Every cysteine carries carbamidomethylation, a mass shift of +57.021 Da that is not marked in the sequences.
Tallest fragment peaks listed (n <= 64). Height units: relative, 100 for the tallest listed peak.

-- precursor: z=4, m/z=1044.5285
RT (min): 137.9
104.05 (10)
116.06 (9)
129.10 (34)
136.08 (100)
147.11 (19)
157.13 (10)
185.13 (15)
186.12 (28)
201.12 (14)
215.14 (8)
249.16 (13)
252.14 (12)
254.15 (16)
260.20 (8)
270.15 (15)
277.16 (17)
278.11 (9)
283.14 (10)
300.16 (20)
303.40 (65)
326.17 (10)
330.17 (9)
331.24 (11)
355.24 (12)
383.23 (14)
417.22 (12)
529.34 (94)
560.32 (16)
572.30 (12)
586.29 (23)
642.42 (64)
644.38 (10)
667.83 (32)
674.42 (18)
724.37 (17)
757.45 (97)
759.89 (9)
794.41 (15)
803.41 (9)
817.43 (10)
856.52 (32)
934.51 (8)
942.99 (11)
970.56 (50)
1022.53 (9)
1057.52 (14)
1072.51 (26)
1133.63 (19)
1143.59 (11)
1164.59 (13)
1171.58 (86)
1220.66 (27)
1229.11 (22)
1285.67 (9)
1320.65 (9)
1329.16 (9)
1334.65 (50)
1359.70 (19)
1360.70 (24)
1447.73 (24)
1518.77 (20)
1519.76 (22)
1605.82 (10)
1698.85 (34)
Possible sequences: {"LADLMERDQVYLASLETLDN[+0.9840]GKPYSMSYNVDLPTAIK": "90%"}
Mods: deamidation on N20 | Molecular formula: C184H292N44O62S2 | Calculated mass: 4174.0490 Da | Cleavages seen: 22 of 36 | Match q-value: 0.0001 | Precursor neutral mass: 4174.085 Da | Order taken from the database: L1-A2, L4-Q9, T17-L18, D19-K22, P23-M26, P33-T34
Ions assigned: y1 +K (147.11), y2 +I (260.20), y3 +A (331.24), y5 +PT (529.34), y6 +L (642.42), y7 +D (757.45), y8 +V (856.52), y9 +N (970.56), y10 +Y (1133.63), y11 +S (1220.66), y15 (1698.85), y19++ (1057.52), y21++ +TL (1164.59), y22++ +E (1229.11), y24++ +SL (1329.16), b2 +LA (185.13), b3 +D (300.16), b9 (1072.51), b10 +V (1171.58), b10++ (586.29), b11 +Y (1334.65), b11++ (667.83), b12 +L (1447.73), b12++ (724.37), b13 +A (1518.77), b13++ (759.89), b14 +S (1605.82), b14++ (803.41), y1-H2O (129.10), y24-NH3++ (1320.65), b14-H2O++ (794.41), b18-H2O++ (1022.53), a2 (157.13), a10 (1143.59), internal GK (186.12), internal SL (201.12), internal TL (215.14), internal YL-CO (249.16), internal PTA-H2O (252.14), internal PTA (270.15), internal YL (277.16), internal YN (278.11), internal DLP (326.17), internal SLE (330.17), internal LPTA (383.23), imm. M (104.05), imm. Y (136.08), b13 13C (1519.76)

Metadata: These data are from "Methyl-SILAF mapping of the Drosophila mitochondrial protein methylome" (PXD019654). Sample from Drosophila melanogaster. Peptides were produced with trypsin as the protease. How were the ions fragmented? By HCD.